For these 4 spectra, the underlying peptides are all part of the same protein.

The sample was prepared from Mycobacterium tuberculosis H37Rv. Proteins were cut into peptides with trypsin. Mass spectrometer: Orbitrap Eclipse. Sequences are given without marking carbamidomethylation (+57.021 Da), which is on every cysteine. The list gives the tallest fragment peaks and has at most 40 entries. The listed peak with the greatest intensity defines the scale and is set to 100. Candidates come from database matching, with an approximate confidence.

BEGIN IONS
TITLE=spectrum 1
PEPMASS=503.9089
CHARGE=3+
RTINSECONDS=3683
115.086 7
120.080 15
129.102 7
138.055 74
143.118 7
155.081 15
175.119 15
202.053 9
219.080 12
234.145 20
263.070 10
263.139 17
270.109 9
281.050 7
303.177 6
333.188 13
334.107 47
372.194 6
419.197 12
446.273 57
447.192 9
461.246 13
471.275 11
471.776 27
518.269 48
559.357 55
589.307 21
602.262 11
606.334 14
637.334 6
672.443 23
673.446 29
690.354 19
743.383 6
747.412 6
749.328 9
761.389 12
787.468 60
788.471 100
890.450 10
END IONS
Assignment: AAGCEIFATAGSAQR
Probability: 0.99
Other possibilities: nothing close
Ion assignments: a2 at 115.086, F immonium at 120.080, y1 at 175.119, y2 at 303.177, y8-H2O(2+) at 372.194, y4 at 461.246, y5 at 518.269, y6 at 589.307, b6 at 602.262, y7 at 690.354, y8-H2O at 743.383, b7 at 749.328, y8 at 761.389, y9-H2O at 890.450
Likely co-fragmented peptide: AM[+15.9949]DLILTGR, charge 2, m/z 503.27; its peaks: b2 at 219.080, y3 at 333.188, b3 at 334.107, y4 at 446.273, b4 at 447.192, y5 at 559.357, y6 at 672.443, y7 at 787.468

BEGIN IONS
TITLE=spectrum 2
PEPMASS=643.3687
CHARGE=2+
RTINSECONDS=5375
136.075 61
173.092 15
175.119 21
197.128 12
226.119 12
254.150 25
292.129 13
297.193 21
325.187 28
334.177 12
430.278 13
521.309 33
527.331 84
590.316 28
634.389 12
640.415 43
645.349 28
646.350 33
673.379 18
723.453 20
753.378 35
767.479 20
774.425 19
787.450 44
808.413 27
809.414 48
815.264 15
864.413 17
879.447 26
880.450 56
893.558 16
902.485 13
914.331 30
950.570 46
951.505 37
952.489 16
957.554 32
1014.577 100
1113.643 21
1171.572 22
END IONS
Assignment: ATVGGLM[+15.9949]LPVGVR
Probability: 0.99
Other possibilities: nothing close
Ion assignments: b2 at 173.092, y1 at 175.119, b3-H2O at 254.150, y4 at 430.278, y5 at 527.331, y6 at 640.415, y7-CH4SO at 723.453, y7 at 787.450, y9-CH4SO at 893.558, y9 at 957.554, y10 at 1014.577, y11 at 1113.643
Likely co-fragmented peptide: LGYAAYGWGLGR, charge 2, m/z 642.33; its peaks: b3 at 334.177, y6 at 645.349, y7 at 808.413, y8 at 879.447

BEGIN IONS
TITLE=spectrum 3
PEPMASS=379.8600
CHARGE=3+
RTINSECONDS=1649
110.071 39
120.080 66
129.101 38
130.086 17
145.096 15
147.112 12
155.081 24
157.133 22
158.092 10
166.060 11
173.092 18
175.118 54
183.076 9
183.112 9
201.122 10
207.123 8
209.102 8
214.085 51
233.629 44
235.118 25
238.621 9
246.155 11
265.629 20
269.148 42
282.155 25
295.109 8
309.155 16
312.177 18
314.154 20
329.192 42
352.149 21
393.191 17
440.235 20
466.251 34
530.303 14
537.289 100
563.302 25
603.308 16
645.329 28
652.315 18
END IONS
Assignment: EATAIDPQHR
Probability: 0.99
Other possibilities: nothing close
Ion assignments: H immonium at 110.071, y1-NH3 at 158.092, a2 at 173.092, y1 at 175.118, b2-H2O at 183.076, y4(2+) at 269.148, y2 at 312.177, y3 at 440.235, y4 at 537.289, y5 at 652.315

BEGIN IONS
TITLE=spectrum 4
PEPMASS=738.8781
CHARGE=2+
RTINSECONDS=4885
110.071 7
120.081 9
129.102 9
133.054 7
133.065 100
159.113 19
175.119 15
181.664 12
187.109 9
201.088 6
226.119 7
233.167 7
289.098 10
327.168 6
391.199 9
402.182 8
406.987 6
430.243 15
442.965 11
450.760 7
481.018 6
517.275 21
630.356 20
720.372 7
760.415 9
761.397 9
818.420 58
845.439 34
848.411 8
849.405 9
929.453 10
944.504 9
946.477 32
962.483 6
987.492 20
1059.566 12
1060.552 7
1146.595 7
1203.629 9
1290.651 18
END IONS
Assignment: SVSGSLQGMLSPTGR
Probability: 0.99
Other possibilities: nothing close
Ion assignments: a2 at 159.113, y1 at 175.119, b2 at 187.109, y4 at 430.243, y5 at 517.275, y6 at 630.356, y7 at 761.397, y8 at 818.420, y9-NH3 at 929.453, y9 at 946.477, y10 at 1059.566, y11 at 1146.595, y12 at 1203.629, y13 at 1290.651

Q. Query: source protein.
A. Mycolipanoate synthase (msl3, A0A089QRB9).